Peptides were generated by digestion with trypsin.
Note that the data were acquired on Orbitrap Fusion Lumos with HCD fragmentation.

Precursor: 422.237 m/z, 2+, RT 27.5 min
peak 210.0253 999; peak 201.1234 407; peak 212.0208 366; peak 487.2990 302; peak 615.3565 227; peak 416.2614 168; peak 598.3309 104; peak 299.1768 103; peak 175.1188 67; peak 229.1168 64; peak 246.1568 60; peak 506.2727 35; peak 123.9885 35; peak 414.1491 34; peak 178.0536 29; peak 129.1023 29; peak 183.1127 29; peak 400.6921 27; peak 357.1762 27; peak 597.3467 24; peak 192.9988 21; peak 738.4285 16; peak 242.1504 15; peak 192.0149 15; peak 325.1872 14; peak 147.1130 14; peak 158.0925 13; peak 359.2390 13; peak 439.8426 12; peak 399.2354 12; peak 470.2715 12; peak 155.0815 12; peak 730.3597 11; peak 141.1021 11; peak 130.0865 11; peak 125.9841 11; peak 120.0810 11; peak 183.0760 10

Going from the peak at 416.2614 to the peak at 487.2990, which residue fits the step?
Gap 71.0376: alanine (A), residue mass 71.0371.

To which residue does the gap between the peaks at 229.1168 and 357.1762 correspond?
The spacing comes out at 128.0594. That corresponds to glutamine (Q), residue mass 128.0586.

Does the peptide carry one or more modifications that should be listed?
No modifications to list.

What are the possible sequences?
DLQAGLAR
Reliability: near certain

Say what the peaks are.
158.0925 y1-NH3, 175.1188 y1, 201.1234 a2, 229.1168 b2, 242.1504 int. LQ, 246.1568 y2, 357.1762 b3, 359.2390 y3, 399.2354 y4-NH3, 416.2614 y4, 470.2715 y5-NH3, 487.2990 y5, 615.3565 y6